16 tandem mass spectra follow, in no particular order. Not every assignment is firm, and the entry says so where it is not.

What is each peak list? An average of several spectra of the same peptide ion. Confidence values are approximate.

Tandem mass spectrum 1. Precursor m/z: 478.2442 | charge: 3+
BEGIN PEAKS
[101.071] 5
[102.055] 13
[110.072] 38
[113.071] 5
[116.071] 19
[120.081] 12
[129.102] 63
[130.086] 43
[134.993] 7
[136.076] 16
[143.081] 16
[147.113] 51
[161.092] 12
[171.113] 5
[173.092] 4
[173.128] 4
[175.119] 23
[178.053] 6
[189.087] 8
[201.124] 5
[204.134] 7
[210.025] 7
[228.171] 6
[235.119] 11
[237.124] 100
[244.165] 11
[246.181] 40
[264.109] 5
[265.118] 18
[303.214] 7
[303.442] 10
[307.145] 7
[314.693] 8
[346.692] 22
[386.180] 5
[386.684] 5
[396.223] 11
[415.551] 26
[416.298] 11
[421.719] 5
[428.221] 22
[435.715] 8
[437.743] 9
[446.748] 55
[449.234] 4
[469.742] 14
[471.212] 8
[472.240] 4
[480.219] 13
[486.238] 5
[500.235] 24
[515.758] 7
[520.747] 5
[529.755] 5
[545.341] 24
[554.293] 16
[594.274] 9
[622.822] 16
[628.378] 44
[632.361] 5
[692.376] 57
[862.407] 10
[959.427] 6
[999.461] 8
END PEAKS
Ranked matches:
  STHGRFDGTVEVK: 0.99
Theoretical neutral mass: 1431.7106 Da
Fragment assignments:
102.055: imm(E)
110.072: imm(H)
120.081: imm(F)
129.102: y1-H2O
130.086: y1-NH3
147.113: y1
161.092: a2
189.087: b2
228.171: y2-H2O
246.181: y2
415.551: y11^3
449.234: y12^3
471.212: b9-H2O^2
472.240: precursor-H2O^3
480.219: b9^2
520.747: b10-H2O^2
529.755: b10^2
554.293: y10^2
594.274: b11^2
622.822: y11^2
632.361: y6
959.427: b9

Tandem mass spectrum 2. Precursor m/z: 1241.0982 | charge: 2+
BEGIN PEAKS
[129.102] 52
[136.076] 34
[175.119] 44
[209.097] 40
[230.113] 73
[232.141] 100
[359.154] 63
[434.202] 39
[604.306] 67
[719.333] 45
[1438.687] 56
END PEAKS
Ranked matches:
  TQEWVTQGLSEAGYVIDAVSDGR: 0.90
Theoretical neutral mass: 2480.1819 Da
Fragment assignments:
136.076: imm(Y)
175.119: y1
230.113: b2
232.141: y2
359.154: b3
434.202: y4
604.306: y6
719.333: y7
1438.687: y14

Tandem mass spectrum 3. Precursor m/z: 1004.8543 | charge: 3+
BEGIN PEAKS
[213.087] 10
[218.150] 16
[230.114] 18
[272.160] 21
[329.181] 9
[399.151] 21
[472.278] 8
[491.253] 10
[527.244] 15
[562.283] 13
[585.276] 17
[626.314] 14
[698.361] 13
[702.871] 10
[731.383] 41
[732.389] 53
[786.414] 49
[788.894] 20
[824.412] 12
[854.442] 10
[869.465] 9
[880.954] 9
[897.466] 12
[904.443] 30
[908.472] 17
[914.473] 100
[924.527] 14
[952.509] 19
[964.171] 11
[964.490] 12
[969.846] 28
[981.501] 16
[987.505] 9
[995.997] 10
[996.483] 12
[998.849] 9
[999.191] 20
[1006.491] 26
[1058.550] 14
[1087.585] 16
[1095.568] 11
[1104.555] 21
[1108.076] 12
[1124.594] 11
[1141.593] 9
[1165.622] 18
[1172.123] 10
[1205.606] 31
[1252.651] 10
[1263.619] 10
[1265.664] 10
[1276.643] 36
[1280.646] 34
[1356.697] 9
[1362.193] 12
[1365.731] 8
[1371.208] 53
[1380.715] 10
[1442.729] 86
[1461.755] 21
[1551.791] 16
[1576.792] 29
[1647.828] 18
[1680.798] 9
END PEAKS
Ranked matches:
  TGIPDADKVNIQIADGKATVTGDGLSQEAK: 0.99
Theoretical neutral mass: 3011.5411 Da
Fragment assignments:
213.087: internal PD
218.150: y2
272.160: b3
329.181: y3-H2O
399.151: internal PDAD
527.244: internal PDADK
562.283: y5
626.314: internal PDADKV
702.871: y14^2
731.383: y15^2
732.389: y7
788.894: y16^2
824.412: y17^2
869.465: a9
880.954: y18^2
897.466: b9
904.443: y9
914.473: y27^3
998.849: precursor-H2O^3
999.191: precursor-NH3^3
1058.550: y21^2
1104.555: y11
1108.076: y22^2
1124.594: b11
1172.123: y23^2
1205.606: y12
1252.651: b12
1276.643: y13
1362.193: y27-H2O^2
1365.731: b13
1371.208: y27^2
1461.755: y15
1551.791: b15
1576.792: y16
1647.828: y17

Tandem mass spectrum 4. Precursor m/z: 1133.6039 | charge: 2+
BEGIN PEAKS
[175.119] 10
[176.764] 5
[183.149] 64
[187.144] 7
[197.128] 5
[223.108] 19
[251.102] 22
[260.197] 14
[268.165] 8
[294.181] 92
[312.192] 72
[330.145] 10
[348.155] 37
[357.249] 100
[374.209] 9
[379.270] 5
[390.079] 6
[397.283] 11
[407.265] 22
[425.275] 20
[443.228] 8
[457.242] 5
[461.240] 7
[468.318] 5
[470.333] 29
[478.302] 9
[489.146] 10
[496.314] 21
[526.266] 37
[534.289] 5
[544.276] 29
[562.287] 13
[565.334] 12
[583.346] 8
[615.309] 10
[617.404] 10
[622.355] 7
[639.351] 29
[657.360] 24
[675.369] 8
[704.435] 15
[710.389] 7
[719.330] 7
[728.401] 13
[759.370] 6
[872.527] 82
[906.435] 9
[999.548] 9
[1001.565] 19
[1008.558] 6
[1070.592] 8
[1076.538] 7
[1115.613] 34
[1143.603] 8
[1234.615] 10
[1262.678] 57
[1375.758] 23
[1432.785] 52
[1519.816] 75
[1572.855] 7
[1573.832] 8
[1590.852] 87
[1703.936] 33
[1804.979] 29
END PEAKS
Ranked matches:
  SYPITIASGLFN[Deamidated]EPASFLPLK: 0.99
Theoretical neutral mass: 2265.1933 Da
Fragment assignments:
223.108: a2
251.102: b2
260.197: y2
294.181: internal PIT-H2O
312.192: internal PIT
330.145: b3-H2O
348.155: b3
357.249: y3
374.209: internal YPI
425.275: internal PITI
443.228: b4-H2O
461.240: b4
470.333: y4
496.314: internal PITIA
534.289: a5
544.276: b5-H2O
562.287: b5
583.346: internal PITIAS
617.404: y5
657.360: b6-H2O
675.369: b6
704.435: y6
728.401: b7-H2O
872.527: y8
999.548: y19-H2O^2
1001.565: y9
1008.558: y19^2
1573.832: y15-H2O

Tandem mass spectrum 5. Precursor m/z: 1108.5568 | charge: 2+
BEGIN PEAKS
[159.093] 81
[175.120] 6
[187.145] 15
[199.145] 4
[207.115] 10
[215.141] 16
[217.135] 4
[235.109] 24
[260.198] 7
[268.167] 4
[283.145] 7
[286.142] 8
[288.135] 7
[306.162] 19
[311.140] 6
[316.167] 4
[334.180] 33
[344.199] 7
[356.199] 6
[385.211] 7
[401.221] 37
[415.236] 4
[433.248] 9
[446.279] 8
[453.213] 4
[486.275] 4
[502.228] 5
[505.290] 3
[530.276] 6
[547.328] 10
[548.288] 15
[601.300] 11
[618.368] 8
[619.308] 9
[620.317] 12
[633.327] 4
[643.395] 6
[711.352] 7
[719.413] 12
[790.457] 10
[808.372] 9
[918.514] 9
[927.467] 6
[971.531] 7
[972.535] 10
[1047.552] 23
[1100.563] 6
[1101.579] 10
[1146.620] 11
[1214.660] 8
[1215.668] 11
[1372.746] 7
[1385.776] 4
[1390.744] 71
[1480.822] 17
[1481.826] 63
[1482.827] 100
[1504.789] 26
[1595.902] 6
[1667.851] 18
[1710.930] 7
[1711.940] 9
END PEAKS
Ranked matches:
  TLWFYN[Deamidated]PFVEQATATWLK: 0.99
Theoretical neutral mass: 2215.0990 Da
Fragment assignments:
159.093: imm(W)
187.145: a2
215.141: b2
260.198: y2
283.145: internal FY-CO
288.135: internal TW
311.140: internal FY
344.199: internal PFV
401.221: b3
446.279: y3
530.276: b4-H2O
547.328: y4
548.288: b4
601.300: internal PFVEQ
618.368: y5
711.352: b5
719.413: y6
790.457: y7
808.372: b6-H2O
918.514: y8
1047.552: y9
1146.620: y10
1372.746: y12-H2O
1390.744: y12

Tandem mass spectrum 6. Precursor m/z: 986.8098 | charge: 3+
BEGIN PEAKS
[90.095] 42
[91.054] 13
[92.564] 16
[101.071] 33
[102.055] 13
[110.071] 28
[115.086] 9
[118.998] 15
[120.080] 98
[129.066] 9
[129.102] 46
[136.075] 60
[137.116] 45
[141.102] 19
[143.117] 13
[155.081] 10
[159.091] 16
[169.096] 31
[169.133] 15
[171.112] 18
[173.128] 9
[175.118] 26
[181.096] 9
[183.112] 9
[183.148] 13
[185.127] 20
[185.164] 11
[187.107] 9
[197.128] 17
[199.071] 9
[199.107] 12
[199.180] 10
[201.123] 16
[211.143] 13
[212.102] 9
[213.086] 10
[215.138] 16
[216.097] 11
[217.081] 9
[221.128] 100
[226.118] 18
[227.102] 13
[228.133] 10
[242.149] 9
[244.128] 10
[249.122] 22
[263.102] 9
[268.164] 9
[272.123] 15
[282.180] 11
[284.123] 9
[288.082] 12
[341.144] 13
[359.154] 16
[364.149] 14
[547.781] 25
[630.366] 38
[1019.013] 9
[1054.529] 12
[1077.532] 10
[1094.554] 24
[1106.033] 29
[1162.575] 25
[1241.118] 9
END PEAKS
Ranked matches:
  TFDN[Deamidated]GVICASEQSVVVVDSVYDAVRER: 0.90
Theoretical neutral mass: 2957.4077 Da
Fragment assignments:
101.071: imm(Q)
102.055: imm(E)
120.080: imm(F)
136.075: imm(Y)
175.118: y1
221.128: a2
249.122: b2
272.123: internal N[Deamidated]GV
288.082: internal DN[Deamidated]G
364.149: b3
547.781: y9^2
630.366: y5
1019.013: y18^2
1054.529: y19^2
1077.532: y9-NH3
1094.554: y9
1106.033: y20^2
1162.575: y21^2

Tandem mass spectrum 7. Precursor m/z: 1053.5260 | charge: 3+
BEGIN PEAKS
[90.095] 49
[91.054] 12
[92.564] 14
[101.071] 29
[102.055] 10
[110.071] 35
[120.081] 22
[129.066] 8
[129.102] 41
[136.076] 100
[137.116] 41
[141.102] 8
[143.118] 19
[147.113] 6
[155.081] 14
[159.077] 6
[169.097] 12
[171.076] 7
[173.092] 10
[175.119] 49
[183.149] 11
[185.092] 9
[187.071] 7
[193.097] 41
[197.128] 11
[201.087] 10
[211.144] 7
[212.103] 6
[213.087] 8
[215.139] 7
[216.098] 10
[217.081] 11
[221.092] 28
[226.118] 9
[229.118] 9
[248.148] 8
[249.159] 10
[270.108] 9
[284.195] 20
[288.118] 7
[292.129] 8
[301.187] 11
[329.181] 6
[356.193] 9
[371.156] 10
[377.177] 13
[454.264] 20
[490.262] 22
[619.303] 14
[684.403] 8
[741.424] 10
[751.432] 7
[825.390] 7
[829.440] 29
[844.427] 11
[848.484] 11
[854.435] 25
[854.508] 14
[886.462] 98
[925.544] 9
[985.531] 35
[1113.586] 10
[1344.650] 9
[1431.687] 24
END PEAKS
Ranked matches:
  TGGIKGGLGLAEDTSDAAISCQQVGPIELSDR: 0.99
Theoretical neutral mass: 3157.5561 Da
Fragment assignments:
101.071: imm(Q)
102.055: imm(E)
159.077: b2
175.119: y1
216.098: b3
284.195: internal LGL
301.187: a4
329.181: b4
356.193: internal QQV
377.177: y3
490.262: y4
619.303: y5
684.403: b8
741.424: b9
829.440: y7
854.508: b10
886.462: y8
925.544: b11
985.531: y9
1113.586: y10
1344.650: y12
1431.687: y13

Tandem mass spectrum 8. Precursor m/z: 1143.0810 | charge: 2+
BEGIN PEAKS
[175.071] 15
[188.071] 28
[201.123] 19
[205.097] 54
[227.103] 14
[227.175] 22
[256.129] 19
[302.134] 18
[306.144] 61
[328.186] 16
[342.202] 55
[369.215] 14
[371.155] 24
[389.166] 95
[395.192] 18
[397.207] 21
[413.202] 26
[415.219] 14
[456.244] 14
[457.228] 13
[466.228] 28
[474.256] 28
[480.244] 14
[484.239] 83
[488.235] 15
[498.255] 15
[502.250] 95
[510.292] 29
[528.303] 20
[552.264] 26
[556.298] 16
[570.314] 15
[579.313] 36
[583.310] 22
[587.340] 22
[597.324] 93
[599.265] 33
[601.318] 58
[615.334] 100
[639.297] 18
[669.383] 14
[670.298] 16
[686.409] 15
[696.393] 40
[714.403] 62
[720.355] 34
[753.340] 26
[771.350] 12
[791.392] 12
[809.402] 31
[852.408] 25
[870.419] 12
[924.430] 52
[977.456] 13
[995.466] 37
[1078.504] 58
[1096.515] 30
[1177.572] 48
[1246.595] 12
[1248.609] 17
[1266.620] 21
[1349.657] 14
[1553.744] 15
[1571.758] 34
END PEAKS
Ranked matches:
  SSVDILVPDLPESVADATVATW: 0.90
Theoretical neutral mass: 2284.1475 Da
Fragment assignments:
175.071: b2
201.123: internal TV
205.097: y1
227.103: internal PE
227.175: internal IL
256.129: b3-H2O
302.134: internal SVD
306.144: y2
328.186: internal VDI
342.202: internal DIL
371.155: b4-H2O
389.166: b4
413.202: internal PESV
415.219: internal SVDI
474.256: a5
484.239: b5-H2O
502.250: b5
552.264: internal PDLPE
587.340: a6
597.324: b6-H2O
599.265: internal PESVAD
615.334: b6
639.297: internal PDLPES
686.409: a7
696.393: b7-H2O
714.403: b7
1246.595: y12
1553.744: y15-H2O
1571.758: y15

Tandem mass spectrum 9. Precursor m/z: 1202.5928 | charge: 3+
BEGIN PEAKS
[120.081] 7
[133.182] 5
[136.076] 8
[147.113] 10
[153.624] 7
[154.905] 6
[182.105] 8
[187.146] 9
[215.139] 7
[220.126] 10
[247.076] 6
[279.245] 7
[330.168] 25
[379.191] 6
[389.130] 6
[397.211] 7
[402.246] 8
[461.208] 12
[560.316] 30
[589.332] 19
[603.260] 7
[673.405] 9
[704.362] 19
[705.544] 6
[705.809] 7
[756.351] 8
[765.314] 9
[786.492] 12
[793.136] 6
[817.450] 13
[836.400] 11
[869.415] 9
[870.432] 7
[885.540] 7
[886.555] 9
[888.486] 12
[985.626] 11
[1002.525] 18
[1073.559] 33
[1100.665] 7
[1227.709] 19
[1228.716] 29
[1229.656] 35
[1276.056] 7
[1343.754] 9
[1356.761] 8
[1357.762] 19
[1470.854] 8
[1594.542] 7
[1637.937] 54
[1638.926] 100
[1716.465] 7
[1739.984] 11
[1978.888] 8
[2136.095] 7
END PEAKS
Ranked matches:
  TIDMIQANPDLAGIYGTN[Deamidated]EGSTLGVANAIDSQNLK: 0.70
  TIDMIQAN[Deamidated]PDLAGIYGTNEGSTLGVANAIDSQNLK: 0.15
The doubt is over which residue is modified.
Fragment assignments, assuming the first:
136.076: imm(Y)
147.113: y1
187.146: a2
215.139: b2
330.168: b3
389.130: internal N[Deamidated]EGS
397.211: internal PDLA
461.208: b4
589.332: y5
704.362: y6
817.450: y7
869.415: b8-H2O
870.432: b8-H2O M+1
888.486: y8
1002.525: y9
1073.559: y10
1229.656: y12

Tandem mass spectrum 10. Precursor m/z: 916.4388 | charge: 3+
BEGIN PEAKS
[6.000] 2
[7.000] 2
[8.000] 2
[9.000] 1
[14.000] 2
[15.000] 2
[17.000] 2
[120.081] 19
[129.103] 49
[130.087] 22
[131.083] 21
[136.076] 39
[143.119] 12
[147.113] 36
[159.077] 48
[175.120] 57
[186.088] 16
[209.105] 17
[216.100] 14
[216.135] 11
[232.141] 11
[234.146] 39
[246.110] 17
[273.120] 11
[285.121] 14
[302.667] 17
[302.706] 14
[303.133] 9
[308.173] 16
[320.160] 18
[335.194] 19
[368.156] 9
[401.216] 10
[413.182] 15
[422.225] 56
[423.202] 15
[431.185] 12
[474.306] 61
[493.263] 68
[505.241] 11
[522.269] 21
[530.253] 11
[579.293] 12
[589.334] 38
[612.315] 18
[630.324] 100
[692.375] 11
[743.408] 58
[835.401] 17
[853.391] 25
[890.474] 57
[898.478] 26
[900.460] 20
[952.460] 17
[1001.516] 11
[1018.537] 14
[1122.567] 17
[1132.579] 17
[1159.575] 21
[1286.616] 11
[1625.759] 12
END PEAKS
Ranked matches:
  TGSGQN[Deamidated]GLHVGIYDTNNQFIHASTSK: 0.99
Theoretical neutral mass: 2746.2947 Da
Fragment assignments:
120.081: imm(F)
129.103: y1-H2O
130.087: y1-NH3
131.083: a2
136.076: imm(Y)
147.113: y1
159.077: b2
186.088: internal GQ
209.105: internal HA
216.100: internal TN
216.135: y2-H2O
234.146: y2
246.110: b3
273.120: internal SGQ
285.121: b4-H2O
303.133: b4
308.173: internal GLH
335.194: y3
413.182: b5-H2O
422.225: y4
423.202: internal N[Deamidated]GLH
431.185: b5
493.263: y5
505.241: b11^2
612.315: y6-H2O
630.324: y6
743.408: y7
853.391: b9
890.474: y8
952.460: b10
1001.516: y9-NH3
1018.537: y9
1122.567: b12
1132.579: y10
1286.616: y24-NH3^2
1625.759: y14

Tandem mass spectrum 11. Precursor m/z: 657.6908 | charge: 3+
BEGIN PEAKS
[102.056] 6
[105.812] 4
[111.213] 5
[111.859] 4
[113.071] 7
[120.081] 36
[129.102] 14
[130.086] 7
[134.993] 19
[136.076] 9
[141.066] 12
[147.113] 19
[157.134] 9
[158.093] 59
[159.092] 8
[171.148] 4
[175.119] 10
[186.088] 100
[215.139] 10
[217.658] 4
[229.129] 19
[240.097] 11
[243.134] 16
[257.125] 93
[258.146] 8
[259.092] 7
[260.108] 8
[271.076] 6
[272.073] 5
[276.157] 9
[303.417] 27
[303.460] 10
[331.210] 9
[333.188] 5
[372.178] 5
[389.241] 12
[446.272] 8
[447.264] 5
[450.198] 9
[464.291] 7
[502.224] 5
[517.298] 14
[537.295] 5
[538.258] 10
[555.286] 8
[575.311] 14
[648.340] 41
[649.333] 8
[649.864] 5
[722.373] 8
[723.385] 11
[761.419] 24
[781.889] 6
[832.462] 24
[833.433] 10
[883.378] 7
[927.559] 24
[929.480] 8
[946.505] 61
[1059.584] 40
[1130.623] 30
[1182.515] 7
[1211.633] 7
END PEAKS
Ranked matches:
  TASGIPKN[Deamidated]AALNAIMQIEK: 0.99
Theoretical neutral mass: 1970.0507 Da
Fragment assignments:
102.056: imm(E)
129.102: y1-H2O
130.086: y1-NH3
147.113: y1
258.146: y2-H2O
276.157: y2
389.241: y3
517.298: y4
648.340: y5
649.333: y5 M+1
761.419: y6
832.462: y7
929.480: y8-NH3
946.505: y8
1059.584: y9
1130.623: y10

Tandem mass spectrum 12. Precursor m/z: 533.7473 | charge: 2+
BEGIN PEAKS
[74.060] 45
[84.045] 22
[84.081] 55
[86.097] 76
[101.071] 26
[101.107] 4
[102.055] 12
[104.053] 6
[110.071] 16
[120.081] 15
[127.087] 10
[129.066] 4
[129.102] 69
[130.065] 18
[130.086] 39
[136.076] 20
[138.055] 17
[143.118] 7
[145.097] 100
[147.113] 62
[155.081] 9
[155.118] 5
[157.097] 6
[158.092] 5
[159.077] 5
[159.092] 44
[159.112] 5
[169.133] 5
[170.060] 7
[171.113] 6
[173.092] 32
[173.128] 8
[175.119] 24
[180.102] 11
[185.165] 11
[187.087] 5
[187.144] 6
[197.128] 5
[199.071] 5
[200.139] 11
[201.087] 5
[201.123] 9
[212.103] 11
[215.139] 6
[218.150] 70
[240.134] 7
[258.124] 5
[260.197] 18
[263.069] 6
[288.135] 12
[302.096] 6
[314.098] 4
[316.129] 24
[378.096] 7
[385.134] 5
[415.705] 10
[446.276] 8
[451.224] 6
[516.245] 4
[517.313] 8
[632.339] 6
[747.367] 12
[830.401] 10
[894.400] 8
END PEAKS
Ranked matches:
  TAM[Oxidation]DDAWLK: 0.99
Theoretical neutral mass: 1065.4801 Da
Fragment assignments:
74.060: a1
84.081: imm(K-NH3)
86.097: imm(L/I)
101.107: imm(K)
104.053: imm(M)
129.102: y1-H2O
130.086: y1-NH3
145.097: a2
147.113: y1
155.081: b2-H2O
159.092: imm(W)
173.092: b2
258.124: internal AW
260.197: y2
263.069: internal M[Oxidation]D
302.096: internal DDA
378.096: internal M[Oxidation]DD
446.276: y3
517.313: y4
632.339: y5
747.367: y6
830.401: y7-CH4SO
894.400: y7

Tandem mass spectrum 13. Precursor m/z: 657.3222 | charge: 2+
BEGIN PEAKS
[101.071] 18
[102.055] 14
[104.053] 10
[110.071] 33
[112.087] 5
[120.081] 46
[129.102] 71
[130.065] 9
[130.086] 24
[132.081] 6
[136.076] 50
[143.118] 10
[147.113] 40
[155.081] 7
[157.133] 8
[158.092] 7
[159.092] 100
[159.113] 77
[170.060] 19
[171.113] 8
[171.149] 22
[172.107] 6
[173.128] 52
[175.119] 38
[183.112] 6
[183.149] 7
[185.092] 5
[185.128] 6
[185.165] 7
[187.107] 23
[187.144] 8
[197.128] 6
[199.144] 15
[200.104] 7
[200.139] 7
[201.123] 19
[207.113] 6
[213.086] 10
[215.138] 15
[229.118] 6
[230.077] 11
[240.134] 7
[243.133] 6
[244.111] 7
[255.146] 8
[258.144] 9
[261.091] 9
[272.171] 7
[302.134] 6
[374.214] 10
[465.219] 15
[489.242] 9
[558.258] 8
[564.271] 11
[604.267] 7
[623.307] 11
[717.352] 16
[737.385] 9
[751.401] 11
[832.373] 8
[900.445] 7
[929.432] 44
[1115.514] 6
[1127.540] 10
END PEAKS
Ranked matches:
  SVDNFKAEFEK: 0.95
Theoretical neutral mass: 1312.6299 Da
Fragment assignments:
102.055: imm(E)
120.081: imm(F)
129.102: y1-H2O
130.086: y1-NH3
147.113: y1
159.113: a2
187.107: b2
258.144: y2-H2O
302.134: b3
564.271: y9^2
623.307: y5
751.401: y6
1127.540: y9
Probable second peptide in the scan: VVWPDLDDAQR (2+), giving y1 175.119, b2 199.144, y3 374.214, y4 489.242, y5 604.267, y6 717.352, y7 832.373, y8 929.432, y9 1115.514

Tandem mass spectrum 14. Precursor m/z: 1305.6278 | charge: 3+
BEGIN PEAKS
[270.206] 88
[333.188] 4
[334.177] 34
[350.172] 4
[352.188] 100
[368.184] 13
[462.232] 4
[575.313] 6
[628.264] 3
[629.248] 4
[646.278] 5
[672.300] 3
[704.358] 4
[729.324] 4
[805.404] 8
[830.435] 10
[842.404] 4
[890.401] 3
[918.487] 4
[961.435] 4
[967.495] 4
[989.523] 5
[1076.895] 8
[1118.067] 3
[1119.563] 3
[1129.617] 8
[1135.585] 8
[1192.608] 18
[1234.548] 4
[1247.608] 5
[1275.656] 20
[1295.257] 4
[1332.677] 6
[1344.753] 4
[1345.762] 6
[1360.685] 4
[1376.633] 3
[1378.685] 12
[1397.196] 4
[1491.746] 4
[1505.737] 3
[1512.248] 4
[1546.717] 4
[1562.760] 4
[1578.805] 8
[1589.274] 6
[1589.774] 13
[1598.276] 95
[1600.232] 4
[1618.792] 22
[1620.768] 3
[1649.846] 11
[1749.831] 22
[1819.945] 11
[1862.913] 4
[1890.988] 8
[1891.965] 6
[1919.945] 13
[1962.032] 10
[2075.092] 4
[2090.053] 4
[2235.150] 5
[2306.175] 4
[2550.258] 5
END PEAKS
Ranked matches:
  TAGSSGANPFAC[Carbamidomethyl]IAAGIASLWGPAHGGAN[Deamidated]EAALKM[Oxidation]LEEIS: 0.60
Fragment assignments:
628.264: b8-H2O
629.248: b8-NH3
646.278: b8
890.401: b10
961.435: b11
1234.548: b13
1376.633: b15
1546.717: b17
1589.774: b34^2
1862.913: y38-H2O^2

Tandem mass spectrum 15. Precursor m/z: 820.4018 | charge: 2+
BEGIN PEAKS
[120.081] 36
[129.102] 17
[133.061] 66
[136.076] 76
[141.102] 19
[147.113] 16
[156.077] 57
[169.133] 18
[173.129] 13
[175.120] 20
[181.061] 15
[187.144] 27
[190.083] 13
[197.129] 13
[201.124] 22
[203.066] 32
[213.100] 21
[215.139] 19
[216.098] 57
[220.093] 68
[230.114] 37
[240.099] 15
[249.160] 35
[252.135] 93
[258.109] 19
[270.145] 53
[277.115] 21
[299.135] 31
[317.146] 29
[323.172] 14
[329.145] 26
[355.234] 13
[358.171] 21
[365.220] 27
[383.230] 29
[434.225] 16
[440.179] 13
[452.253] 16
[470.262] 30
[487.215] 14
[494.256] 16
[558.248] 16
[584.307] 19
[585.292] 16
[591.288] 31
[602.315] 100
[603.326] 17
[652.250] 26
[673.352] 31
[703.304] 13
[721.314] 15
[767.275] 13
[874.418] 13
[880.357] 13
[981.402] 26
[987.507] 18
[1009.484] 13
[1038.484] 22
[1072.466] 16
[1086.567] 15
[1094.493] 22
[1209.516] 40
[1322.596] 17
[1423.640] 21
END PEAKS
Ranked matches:
  TQQEAYVFAPATLSN: 0.99
Theoretical neutral mass: 1638.7890 Da
Fragment assignments:
120.081: imm(F)
133.061: y1
136.076: imm(Y)
203.066: y2-NH3
220.093: y2
230.114: b2
252.135: internal PAT-H2O
270.145: internal PAT
329.145: internal QEA
358.171: b3
383.230: internal PATL
434.225: y4
470.262: internal PATLS
487.215: b4
558.248: b5
584.307: y6-H2O
585.292: y6-NH3
602.315: y6
603.326: y6 M+1
673.352: y7
703.304: b6-H2O
721.314: b6
1038.484: b9

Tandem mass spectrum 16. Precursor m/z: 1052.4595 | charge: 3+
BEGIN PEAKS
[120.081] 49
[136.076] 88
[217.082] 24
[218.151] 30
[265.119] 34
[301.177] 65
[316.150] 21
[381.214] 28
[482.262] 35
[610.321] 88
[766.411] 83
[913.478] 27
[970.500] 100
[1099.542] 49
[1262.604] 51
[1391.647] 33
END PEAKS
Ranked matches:
  TDVTEAN[Deamidated]GDGFGFSTTYEYEGFGVGATYAK: 0.90
Theoretical neutral mass: 3154.3567 Da
Fragment assignments:
120.081: imm(F)
136.076: imm(Y)
217.082: b2
218.151: y2
265.119: internal TY
316.150: b3
381.214: y3
482.262: y4
610.321: y6
766.411: y8
913.478: y9
970.500: y10
1099.542: y11
1262.604: y12
1391.647: y13

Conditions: Sample origin: Escherichia coli. The fragments were produced by HCD.